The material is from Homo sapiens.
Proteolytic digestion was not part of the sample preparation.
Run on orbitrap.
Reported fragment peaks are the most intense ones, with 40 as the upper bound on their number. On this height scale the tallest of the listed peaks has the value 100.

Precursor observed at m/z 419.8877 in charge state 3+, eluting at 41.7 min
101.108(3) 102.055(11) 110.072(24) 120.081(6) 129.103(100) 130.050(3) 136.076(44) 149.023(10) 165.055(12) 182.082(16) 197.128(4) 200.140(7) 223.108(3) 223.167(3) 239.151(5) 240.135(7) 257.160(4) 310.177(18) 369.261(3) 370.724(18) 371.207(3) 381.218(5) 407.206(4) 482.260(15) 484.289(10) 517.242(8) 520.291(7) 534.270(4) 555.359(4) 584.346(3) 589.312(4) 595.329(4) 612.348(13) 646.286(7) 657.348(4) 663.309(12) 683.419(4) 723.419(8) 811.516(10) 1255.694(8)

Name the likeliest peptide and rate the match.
{"KQYNELTAKY": "99%"}

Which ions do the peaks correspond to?
101.108 -> a1; 102.055 -> imm E; 136.076 -> imm Y; 182.082 -> y1; 239.151 -> b2-H2O; 240.135 -> b2-NH3; 257.160 -> b2; 310.177 -> y2; 381.218 -> y3; 482.260 -> y4; 517.242 -> b4-NH3; 534.270 -> b4; 646.286 -> b5-NH3; 663.309 -> b5